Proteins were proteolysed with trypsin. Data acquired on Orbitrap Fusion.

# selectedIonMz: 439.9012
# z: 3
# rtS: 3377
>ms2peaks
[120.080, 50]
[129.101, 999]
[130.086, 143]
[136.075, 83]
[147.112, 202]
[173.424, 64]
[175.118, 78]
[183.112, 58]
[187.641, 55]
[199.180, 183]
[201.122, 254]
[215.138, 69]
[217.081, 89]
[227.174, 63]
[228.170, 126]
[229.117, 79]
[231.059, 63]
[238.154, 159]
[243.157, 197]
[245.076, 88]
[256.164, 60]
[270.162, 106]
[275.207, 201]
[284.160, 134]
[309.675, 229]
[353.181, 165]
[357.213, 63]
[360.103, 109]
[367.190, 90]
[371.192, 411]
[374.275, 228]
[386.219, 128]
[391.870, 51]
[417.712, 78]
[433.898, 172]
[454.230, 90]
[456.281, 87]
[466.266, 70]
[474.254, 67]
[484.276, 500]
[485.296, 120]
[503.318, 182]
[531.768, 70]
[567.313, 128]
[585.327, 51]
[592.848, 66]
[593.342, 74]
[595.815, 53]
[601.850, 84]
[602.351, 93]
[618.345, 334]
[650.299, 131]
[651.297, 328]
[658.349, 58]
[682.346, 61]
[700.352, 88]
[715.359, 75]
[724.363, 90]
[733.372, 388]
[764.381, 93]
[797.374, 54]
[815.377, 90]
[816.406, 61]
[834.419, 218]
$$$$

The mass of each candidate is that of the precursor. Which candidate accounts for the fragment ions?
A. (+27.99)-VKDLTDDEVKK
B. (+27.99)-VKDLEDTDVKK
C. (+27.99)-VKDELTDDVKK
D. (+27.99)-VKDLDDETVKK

Choice A ((+27.99)-VKDLTDDEVKK). Number of matched b and y ions: 20 for A, 12 for B, 9 for C and 12 for D.

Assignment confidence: high
Ions assigned:
y1-H2O+ 129.101
y1-NH3+ 130.086
y1+ 147.112
y3++ 187.641
int DL-CO 201.122
int LT 215.138
int TD 217.081
a2+ 228.170
int DL 229.117
int DD 231.059
b2-H2O+ 238.154
y4-H2O++ 243.157
int DE 245.076
b2+ 256.164
y2+ 275.207
b5-H2O++ 284.160
y5++ 309.675
b3-H2O+ 353.181
int KDL 357.213
int DDE 360.103
y6++ 367.190
b3+ 371.192
y3+ 374.275
y7++ 417.712
parent-H2O+++ 433.898
a4+ 456.281
b4-H2O+ 466.266
y8++ 474.254
b4+ 484.276
y4+ 503.318
y9++ 531.768
b5-H2O+ 567.313
b5+ 585.327
y10++ 595.815
y5+ 618.345
b6-H2O+ 682.346
b6+ 700.352
y6-H2O+ 715.359
y6+ 733.372
b7-H2O+ 797.374
b7+ 815.377
y7-H2O+ 816.406
y7+ 834.419